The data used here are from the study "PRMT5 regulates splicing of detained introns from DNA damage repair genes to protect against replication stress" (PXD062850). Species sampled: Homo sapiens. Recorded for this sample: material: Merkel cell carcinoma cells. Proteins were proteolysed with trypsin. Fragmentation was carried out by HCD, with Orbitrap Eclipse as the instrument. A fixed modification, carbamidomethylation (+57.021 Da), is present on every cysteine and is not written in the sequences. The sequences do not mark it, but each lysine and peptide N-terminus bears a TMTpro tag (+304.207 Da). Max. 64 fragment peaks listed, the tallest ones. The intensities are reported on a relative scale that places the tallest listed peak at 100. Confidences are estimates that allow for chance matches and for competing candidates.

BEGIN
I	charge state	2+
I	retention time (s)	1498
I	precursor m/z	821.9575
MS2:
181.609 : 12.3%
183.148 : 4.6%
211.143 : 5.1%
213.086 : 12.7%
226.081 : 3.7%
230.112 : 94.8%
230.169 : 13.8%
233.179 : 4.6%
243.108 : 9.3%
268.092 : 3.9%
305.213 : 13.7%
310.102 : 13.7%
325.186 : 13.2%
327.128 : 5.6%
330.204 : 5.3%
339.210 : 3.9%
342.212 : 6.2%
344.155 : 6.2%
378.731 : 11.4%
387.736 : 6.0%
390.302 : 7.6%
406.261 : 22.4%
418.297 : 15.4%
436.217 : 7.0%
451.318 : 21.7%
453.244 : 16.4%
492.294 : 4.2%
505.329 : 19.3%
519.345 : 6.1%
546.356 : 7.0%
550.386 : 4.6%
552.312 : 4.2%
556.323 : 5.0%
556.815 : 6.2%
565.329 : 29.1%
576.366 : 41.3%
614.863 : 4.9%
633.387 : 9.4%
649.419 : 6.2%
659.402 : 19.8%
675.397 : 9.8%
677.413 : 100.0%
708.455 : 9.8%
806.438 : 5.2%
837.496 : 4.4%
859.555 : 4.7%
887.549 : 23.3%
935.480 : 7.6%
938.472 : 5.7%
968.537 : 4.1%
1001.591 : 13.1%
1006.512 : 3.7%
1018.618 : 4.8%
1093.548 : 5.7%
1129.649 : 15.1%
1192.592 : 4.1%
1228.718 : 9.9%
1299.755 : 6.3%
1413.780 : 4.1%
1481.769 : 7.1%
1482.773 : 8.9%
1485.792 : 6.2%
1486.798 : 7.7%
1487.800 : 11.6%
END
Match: TLWGEDADK
Probability correct: 0.60
Next best: something else, 0.40
Fragment matches:
451.318 → y1
938.472 → y6
406.261 → b1
519.345 → b2
1006.512 → b6
305.213 → tag ion